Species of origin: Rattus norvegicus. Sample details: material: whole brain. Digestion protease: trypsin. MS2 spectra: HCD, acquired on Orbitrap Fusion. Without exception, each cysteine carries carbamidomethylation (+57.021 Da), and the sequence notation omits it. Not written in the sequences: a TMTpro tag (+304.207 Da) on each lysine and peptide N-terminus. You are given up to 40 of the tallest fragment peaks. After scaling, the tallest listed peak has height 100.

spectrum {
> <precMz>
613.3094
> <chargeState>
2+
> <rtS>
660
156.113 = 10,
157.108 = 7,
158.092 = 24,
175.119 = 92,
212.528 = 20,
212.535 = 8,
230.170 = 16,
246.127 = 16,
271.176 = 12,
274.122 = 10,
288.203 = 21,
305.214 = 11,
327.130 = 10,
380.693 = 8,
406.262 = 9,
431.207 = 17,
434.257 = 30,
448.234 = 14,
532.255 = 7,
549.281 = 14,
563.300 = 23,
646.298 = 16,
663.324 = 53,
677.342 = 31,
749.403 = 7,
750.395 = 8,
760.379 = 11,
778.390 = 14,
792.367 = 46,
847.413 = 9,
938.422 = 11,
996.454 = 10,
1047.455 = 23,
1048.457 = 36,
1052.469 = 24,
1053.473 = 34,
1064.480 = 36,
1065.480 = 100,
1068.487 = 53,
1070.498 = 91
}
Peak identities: {"175.119": "y1", "288.203": "y2", "448.234": "y3", "549.281": "y4", "663.324": "y5", "792.367": "y6", "434.257": "b1", "563.300": "b2", "677.342": "b3", "778.390": "b4", "938.422": "b5", "157.108": "y1-H2O", "158.092": "y1-NH3", "271.176": "y2-NH3", "431.207": "y3-NH3", "532.255": "y4-NH3", "646.298": "y5-NH3", "760.379": "b4-H2O", "406.262": "a1", "750.395": "a4", "246.127": "internal-CL-CO", "274.122": "internal-CL", "305.214": "intact tag"}
Peptide call: EENTCLR
Conf.: 99%
Elemental formula: C43[13C]7H85N13[15N]2O18S; Calculated mass: 1224.6093 Da; Precursor error: -4.1 ppm; Matched intensity: 50%; Bonds covered: 6 of 6; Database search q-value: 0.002; Neutral mass: 1224.604 Da; Order not shown by the fragments: none